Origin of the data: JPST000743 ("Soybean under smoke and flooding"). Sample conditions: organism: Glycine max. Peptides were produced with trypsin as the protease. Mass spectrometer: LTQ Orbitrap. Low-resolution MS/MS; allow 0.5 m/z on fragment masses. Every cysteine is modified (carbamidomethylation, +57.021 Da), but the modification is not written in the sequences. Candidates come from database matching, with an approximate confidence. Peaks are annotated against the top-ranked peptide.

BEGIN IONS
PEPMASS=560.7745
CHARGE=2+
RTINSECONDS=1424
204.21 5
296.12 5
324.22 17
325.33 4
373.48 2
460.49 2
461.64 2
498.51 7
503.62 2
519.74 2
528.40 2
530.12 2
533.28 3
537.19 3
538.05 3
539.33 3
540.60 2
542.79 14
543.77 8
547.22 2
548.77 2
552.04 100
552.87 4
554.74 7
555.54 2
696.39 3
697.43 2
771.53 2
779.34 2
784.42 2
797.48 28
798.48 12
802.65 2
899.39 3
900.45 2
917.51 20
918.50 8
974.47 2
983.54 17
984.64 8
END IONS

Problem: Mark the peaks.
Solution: y2 (204.21); a2 (296.12); b2 (324.22); y5 (533.28); p-H2O++ (552.04); y6 (696.39); y6 isotope (697.43); b6-H2O (784.42); y7 (797.48); y7 isotope (798.48); b7-H2O (899.39); b7-H2O isotope (900.45); b7 (917.51); b7 isotope (918.50); b8 (974.47); y8 (983.54); y8 isotope (984.64)

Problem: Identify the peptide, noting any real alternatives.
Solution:
1. HWTYTIDGK 99%

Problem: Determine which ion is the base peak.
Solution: The ion at m/z 552.04 is p-H2O++, corresponding to the whole peptide after loss of water.

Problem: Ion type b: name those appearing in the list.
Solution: b2, b7 and b8.